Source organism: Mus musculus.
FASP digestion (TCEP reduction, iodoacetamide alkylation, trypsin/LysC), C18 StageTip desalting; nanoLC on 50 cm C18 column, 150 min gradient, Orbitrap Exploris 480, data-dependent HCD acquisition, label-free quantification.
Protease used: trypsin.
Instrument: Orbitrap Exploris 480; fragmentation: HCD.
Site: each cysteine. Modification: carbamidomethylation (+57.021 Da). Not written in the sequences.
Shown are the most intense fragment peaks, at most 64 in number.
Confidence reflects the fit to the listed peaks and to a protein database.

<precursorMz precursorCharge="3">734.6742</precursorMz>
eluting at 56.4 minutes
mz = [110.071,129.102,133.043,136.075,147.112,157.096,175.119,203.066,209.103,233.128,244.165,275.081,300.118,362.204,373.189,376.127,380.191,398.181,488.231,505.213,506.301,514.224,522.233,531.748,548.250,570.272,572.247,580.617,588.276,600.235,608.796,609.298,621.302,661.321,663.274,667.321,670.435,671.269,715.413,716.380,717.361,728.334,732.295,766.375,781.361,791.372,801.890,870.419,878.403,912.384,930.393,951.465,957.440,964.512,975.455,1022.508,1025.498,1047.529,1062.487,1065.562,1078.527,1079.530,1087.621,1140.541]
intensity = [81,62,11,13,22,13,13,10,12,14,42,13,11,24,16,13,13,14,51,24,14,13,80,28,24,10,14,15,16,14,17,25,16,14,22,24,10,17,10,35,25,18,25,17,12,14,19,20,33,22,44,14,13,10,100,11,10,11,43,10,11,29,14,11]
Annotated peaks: y1 +K at 147.11; y2 +P at 244.17; y5 +CGS at 548.25; y6 +D at 663.27; y7 +K at 791.37; y8 +S at 878.40; y9 +P at 975.46; y9^2+ at 488.23; y10 +S at 1062.49; y10^2+ at 531.75; y15^2+ at 766.38; y16^2+ +A at 801.89; y17^2+ +H at 870.42; y19^3+ +PY at 667.32; b2 +SD at 203.07; b3 +P at 300.12; b5 +YH at 600.24; b9 at 930.39; b10^2+ +P at 514.22; b11 +L at 1140.54; y1-H2O at 129.10; y3-H2O^2+ at 157.10; y9-H2O at 957.44; b9-H2O at 912.38; a5 at 572.25; internal-HA at 209.10; internal-PYH at 398.18; imm(H) at 110.07; imm(C(cam)) at 133.04; imm(Y) at 136.08
Best candidate: SDPYHATTGPLSPSKDCGSPK (confidence 99%)
PTMs: only the fixed ones
Theoretical neutral mass: 2201.0059 Da
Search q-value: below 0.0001
From protein: Gap junction alpha-1 protein (Gja1, P23242)
Organism: Mus musculus
Order not shown by the fragments: S1-D2, T7-G9, C17-S19